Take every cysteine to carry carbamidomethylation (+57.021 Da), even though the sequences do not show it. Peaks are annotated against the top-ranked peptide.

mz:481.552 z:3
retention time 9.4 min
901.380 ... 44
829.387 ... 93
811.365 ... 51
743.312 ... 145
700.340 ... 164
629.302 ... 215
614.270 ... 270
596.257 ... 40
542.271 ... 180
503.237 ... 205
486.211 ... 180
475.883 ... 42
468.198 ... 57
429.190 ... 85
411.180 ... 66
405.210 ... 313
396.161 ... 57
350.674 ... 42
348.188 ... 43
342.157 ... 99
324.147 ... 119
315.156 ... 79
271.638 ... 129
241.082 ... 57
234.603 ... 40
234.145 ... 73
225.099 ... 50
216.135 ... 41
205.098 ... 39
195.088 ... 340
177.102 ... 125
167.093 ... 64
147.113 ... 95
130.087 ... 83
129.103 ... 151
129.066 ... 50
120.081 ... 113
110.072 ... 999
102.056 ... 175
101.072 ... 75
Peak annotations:
- y1 +K, 147.11
- y2 +S, 234.15
- y3 +N, 348.19
- y4 +G, 405.21
- y5 +H, 542.27
- y5^2+, 271.64
- y6 +S, 629.30
- y6^2+, 315.16
- y7 +A, 700.34
- y7^2+, 350.67
- y8 +E, 829.39
- b2 +HG, 195.09
- b3 +F, 342.16
- b4 +S, 429.19
- b5 +G, 486.21
- b6 +Q, 614.27
- b7 +E, 743.31
- b9 +AS, 901.38
- y1-H2O, 129.10
- y1-NH3, 130.09
- y2-H2O, 216.14
- y8-H2O, 811.37
- b3-H2O, 324.15
- b4-H2O, 411.18
- b5-H2O, 468.20
- b5-H2O^2+, 234.60
- b6-H2O, 596.26
- a2, 167.09
- p-NH3^3+, 475.88
- internal-GF-CO, 177.10
- internal-GF, 205.10
- internal-SH, 225.10
- internal-SHGN, 396.16
- immonium Q, 101.07
- immonium E, 102.06
- immonium H, 110.07
- immonium F, 120.08
Sequences that fit:
* HGFSGQEASHGNSK: near certain, 99%
PTMs: none | Formula: C59H87N21O22 | Theoretical neutral mass: 1441.6335 Da | Intensity explained: 94% | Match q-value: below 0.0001

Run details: Organism(s): Fusarium graminearum. Experimental condition: extract: stress granule-enriched fraction. The proteins underwent trypsin digestion. The mass spectrometer used for acquisition was Q Exactive.